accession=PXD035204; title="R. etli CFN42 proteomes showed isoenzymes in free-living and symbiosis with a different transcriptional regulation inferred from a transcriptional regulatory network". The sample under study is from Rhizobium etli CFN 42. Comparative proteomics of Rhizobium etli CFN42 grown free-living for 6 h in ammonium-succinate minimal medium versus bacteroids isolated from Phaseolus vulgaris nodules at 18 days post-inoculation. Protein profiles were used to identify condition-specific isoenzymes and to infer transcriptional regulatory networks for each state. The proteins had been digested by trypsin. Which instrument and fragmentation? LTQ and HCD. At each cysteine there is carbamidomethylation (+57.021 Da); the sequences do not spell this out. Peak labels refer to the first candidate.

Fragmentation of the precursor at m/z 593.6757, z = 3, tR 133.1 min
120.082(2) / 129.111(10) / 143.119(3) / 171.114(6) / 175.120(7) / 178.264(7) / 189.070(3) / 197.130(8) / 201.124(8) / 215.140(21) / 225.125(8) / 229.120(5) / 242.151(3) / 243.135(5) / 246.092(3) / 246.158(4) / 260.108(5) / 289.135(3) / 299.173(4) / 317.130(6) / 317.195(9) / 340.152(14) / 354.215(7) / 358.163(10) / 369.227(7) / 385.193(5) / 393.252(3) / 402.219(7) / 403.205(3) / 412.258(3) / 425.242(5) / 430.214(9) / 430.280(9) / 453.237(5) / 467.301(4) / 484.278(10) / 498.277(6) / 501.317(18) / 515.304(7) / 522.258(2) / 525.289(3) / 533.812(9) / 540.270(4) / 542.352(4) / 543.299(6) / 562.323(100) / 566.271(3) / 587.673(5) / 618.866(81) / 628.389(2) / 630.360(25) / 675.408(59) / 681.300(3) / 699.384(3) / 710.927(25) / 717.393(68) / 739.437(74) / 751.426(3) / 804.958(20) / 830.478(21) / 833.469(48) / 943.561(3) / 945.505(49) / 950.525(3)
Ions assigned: y1 +R at 175.12, y3 +PP at 369.23, y9^2 at 484.28, y10^2 +V at 533.81, y11^2 +G at 562.32, y12^2 +L at 618.87, y13^2 +L at 675.41, y14^2 +A at 710.93, y15^2 +G at 739.44, y16^2 +M at 804.96, y17^2 +G at 833.47, b2 +LG at 171.11, b5 +MGA at 430.21, b6 +L at 543.30, y7-17 at 751.43, y9-17 at 950.53, b6-18 at 525.29, a2 at 143.12, a5 at 402.22, a6 at 515.30, p-18^3 at 587.67, int GM at 189.07, int GAL at 242.15, int GMG at 246.09, int MGA at 260.11, int VAQ at 299.17, int GMGA at 317.13
Peptide call: LGMGALLGVAQGSVRPPR
P(correct): 0.99
Modified residues: none
Molecular formula: C77H135N25O21S
Calculated mass: 1777.9985 Da
Precursor mass error: +3.8 ppm
Bonds covered: 11 of 17
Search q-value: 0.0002
Observed mass: 1778.005 Da
Order not fixed by the main ion series: A10-R15
Probable second peptide in the scan: ELDLSEALAAR, 2+, precursor 594.32. Ions: b2 at 243.14, y2 at 246.16, y3 at 317.20, b3 at 358.16, y4 at 430.28, y5 at 501.32, y6 at 630.36, y7 at 717.39, y8 at 830.48, y9 at 945.51